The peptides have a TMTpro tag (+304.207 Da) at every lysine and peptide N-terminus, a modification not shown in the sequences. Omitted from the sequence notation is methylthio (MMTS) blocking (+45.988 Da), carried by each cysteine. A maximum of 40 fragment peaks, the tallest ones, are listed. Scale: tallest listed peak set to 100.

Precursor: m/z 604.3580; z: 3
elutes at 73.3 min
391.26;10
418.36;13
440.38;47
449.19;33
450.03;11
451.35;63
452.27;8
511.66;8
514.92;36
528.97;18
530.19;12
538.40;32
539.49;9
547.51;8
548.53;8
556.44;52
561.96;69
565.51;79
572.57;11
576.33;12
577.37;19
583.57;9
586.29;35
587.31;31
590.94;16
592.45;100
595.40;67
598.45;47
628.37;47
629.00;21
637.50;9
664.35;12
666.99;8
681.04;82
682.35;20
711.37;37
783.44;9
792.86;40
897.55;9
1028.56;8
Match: IPLPTAMTSGSK
Match confidence: confident
Other contenders: n/a
Error: +0.1 ppm | Explained intensity: 69% | Backbone bonds with an ion: 8 of 11 | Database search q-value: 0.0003 | Protein: Transmembrane protein 131 (TMEM131, Q92545) | Residues: 1505-1516 | Measured neutral mass: 1810.052 Da | Stretches of unproven order: P2-L3, P4-A6
Ions assigned:
b1+: 418.36
b6-H2O++: 440.38
b6++: 449.19
y1+: 451.35
y1+ M+1: 452.27
b7++: 514.92
y2+: 538.40
y2+ M+1: 539.49
b8-H2O++: 556.44
b8++: 565.51
y3-H2O+: 577.37
y9-H2O++: 583.57
y9++: 592.45
y3+: 595.40
parent-H2O+++: 598.45
b3+ or b10-H2O++: 628.37
b10++: 637.50
y4-H2O+: 664.35
b11++: 681.04
y4+: 682.35
y5+: 783.44
b6+: 897.55
b7+: 1028.56

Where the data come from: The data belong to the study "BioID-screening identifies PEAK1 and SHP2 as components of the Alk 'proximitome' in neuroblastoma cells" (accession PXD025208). The biological material was derived from Homo sapiens. Experimental condition: strain: neuroblastoma cell line expressing inducible ALK-BirA*; material: cells; extract: streptavidin pull-down of biotinylated proteins. Digested with trypsin. The spectra come from Orbitrap Fusion Lumos, and fragmentation was by CID. Fragment masses are of low resolution, good to about 0.5 m/z.